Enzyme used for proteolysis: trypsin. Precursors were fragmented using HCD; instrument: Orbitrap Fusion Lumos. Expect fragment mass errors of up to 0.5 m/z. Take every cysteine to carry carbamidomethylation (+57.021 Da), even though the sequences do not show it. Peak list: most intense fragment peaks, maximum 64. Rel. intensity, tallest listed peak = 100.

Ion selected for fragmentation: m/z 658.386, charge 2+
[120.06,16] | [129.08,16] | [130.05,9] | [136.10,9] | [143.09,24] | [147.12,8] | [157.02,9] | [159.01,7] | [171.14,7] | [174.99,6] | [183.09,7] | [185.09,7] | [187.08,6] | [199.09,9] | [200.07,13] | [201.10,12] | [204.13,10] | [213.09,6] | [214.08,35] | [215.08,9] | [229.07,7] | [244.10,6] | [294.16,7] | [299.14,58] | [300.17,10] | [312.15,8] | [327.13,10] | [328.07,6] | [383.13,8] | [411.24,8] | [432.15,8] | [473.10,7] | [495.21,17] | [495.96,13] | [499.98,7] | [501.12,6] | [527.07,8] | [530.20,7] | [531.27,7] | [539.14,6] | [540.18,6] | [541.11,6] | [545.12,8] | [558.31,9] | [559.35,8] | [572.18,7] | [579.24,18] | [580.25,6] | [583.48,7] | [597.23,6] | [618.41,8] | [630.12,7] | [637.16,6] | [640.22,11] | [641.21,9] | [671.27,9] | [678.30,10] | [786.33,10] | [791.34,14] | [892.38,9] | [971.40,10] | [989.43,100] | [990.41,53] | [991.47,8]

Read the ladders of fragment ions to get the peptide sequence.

The precursor at m/z 658.386, charge 2+, has a neutral mass of 1314.757 Da.

Take water plus a proton (19.018) as the start and read the y series from the C-terminus:
y1 147.12: +128.10 = K/Q
y2 204.13: +57.01 = G
y4 432.15: +228.02 = a gap, perhaps D + L/I, or E + V, or M + P, or N + N
y5 579.24: +147.09 = F
y6 678.30: +99.06 = V
y7 791.34: +113.04 = L/I
y8 892.38: +101.04 = T
y9 989.43: +97.05 = P
Difference between MH+ and the last y ion: 326.33 = tentatively Y + Y

b ions read from the N-terminal end; the starting point is a proton (1.007):
b 157.02: +156.01 = a gap, perhaps R, or G + V
b 214.08: +57.06 = G
b 327.13: +113.05 = L/I

From these steps alone: <156.01>GLPTLVF<228.02>G(K/Q). L is written for L/I.

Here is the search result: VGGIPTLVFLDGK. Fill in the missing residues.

VG weighs 156.090, for the gap of 156.01.
LD weighs 228.111, for the gap of 228.02.
Its calculated mass is 1314.755 Da, and the precursor gives 1314.757.

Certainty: secure, 99%
Ions assigned: y1 at 147.12, y2 at 204.13, y4 at 432.15, y5 at 579.24, y6 at 678.30, y7 at 791.34, y8 at 892.38, y9 at 989.43, y9²⁺ at 495.21, b2 at 157.02, b3 at 214.08, b4 at 327.13, y2-NH3 at 187.08, a4 at 299.14, a2 or y1-H2O at 129.08, immonium F at 120.06, y9 iso1 at 990.41